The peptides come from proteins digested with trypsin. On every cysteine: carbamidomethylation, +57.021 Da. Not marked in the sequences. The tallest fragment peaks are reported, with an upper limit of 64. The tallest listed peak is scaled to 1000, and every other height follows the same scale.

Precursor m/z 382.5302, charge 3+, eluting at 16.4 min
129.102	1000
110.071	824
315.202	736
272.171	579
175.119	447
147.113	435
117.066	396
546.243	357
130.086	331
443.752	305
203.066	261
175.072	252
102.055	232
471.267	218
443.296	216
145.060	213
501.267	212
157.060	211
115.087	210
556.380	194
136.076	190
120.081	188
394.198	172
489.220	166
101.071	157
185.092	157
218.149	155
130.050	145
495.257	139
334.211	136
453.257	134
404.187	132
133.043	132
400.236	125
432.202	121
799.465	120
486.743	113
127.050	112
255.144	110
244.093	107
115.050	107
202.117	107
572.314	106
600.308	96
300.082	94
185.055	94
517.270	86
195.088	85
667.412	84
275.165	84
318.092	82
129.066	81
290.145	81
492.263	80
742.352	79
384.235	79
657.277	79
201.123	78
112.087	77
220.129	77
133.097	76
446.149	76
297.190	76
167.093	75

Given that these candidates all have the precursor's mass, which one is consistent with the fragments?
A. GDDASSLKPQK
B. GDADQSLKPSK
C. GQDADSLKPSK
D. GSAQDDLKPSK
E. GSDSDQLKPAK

GSDSDQLKPAK, candidate E.

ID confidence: 0.99
Explained peaks: 101.07 = immonium Q | 117.07 = a2 | 127.05 = b2-H2O | 129.10 = y1-H2O | 130.09 = y1-NH3 | 145.06 = b2 | 147.11 = y1 | 201.12 = y2-NH3 | 218.15 = y2 | 297.19 = y3-H2O | 300.08 = DSD-H2O internal | 315.20 = y3 | 318.09 = DSD internal | 334.21 = y6-NH3++ | 400.24 = y7++ | 443.30 = y4 | 443.75 = y8++ | 446.15 = DSDQ internal | 492.26 = y9-H2O++ | 501.27 = y9++ | 556.38 = y5 | 667.41 = y6-NH3 | 799.47 = y7